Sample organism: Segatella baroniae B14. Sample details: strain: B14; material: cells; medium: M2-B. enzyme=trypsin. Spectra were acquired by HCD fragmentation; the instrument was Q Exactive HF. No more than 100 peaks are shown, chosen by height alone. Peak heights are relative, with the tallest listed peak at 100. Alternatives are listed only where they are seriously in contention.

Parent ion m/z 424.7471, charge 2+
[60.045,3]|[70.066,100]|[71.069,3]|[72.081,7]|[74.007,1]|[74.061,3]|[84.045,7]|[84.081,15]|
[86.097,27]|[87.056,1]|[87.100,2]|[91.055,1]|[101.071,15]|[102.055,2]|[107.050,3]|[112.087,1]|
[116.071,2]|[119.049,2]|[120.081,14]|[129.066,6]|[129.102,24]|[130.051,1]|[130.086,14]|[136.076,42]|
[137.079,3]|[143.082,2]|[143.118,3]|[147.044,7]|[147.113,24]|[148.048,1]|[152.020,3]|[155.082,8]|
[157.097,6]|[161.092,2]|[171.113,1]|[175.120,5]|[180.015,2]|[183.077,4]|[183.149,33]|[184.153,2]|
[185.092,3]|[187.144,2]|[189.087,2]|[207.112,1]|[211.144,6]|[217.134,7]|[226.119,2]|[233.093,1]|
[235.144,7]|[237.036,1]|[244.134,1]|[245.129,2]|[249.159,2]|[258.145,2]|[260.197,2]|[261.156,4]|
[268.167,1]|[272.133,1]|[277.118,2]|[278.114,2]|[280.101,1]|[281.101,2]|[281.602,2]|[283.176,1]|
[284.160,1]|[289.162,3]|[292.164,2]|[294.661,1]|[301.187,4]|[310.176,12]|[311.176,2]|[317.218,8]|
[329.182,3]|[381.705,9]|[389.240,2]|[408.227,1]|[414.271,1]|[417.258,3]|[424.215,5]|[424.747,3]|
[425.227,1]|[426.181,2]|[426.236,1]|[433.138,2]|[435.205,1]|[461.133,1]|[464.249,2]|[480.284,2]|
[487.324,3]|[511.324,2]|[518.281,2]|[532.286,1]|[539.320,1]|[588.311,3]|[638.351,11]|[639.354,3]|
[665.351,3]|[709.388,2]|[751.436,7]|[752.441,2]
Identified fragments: 147.11 y1, 310.18 y2, 480.28 y4, 638.35 y6, 751.44 y7, 211.14 b2, 268.17 b3, 539.32 b6, 129.10 y1-H2O, 130.09 y1-NH3, 292.16 y2-H2O, 408.23 b5-H2O, 183.15 a2, 511.32 a6, 424.75 prec²⁺, 143.12 int LG-CO, 171.11 int LG, 329.18 int LGTG, 70.07 P immonium, 74.06 T immonium, 84.08 K-NH3 immonium, 86.10 L/I immonium, 136.08 Y immonium, 71.07 P immonium M+1, 87.10 L/I immonium M+1, 137.08 Y immonium M+1, 184.15 a2 M+1, 639.35 y6 M+1, 752.44 y7 M+1
Possible identities:
- PLGTGIYK | 0.98
PTMs: none
Molecular formula: C40H65N9O11
Theoretical neutral mass: 847.4804 Da
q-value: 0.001
Taxon: Segatella baroniae
Measured neutral mass: 847.480 Da
Order not shown by the fragments: G5-I6